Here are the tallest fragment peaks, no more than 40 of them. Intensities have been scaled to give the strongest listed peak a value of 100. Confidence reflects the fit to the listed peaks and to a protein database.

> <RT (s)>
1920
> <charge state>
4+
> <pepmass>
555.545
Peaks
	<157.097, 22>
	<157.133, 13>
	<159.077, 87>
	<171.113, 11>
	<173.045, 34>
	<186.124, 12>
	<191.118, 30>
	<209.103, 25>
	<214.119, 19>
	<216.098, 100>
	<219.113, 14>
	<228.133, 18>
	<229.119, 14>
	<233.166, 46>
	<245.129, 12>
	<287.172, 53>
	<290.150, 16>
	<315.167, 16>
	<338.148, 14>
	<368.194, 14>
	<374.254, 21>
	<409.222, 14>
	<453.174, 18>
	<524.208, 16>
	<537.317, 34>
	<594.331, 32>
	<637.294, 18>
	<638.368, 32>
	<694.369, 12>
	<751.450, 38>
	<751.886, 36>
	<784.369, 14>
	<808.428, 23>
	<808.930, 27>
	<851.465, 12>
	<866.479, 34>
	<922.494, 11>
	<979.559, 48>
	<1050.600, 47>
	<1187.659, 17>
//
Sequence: TGGVAAFIDAEHALDLTYARK
Probability correct: 99%
Formula: C99H155N27O31; Explained intensity: 81%; Bonds covered: 14 of 20; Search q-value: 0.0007; Measured neutral mass: 2218.151 Da
Identified fragments:
374.254  y3
537.317  y4
638.368  y5
751.450  y6
866.479  y7
979.559  y8
1050.600  y9
1187.659  y10
594.331  y10^2+
694.369  y12^2+
751.886  y13^2+
808.428  y14^2+
159.077  b2
216.098  b3
315.167  b4
368.194  b5-H2O
287.172  a4
157.097  internal GV
171.113  internal VA
191.118  internal AF-CO
209.103  internal HA
214.119  internal GGV
219.113  internal AF
228.133  internal GVA
229.119  internal ID
290.150  internal AAF
338.148  internal AEH
453.174  internal DAEH
808.930  y14^2+ isotope

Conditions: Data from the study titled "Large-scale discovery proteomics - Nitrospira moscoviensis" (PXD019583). Sample species: Nitrospira moscoviensis. Sample details: strain: M-1; genome: NZ_CP011801.1; material: cells; medium: NOB mineral salts medium with nitrite; setting: membrane bioreactor, steady state; extract: membrane protein fraction (DDM solubilised). The peptides result from digestion with trypsin. The instrument was Q Exactive.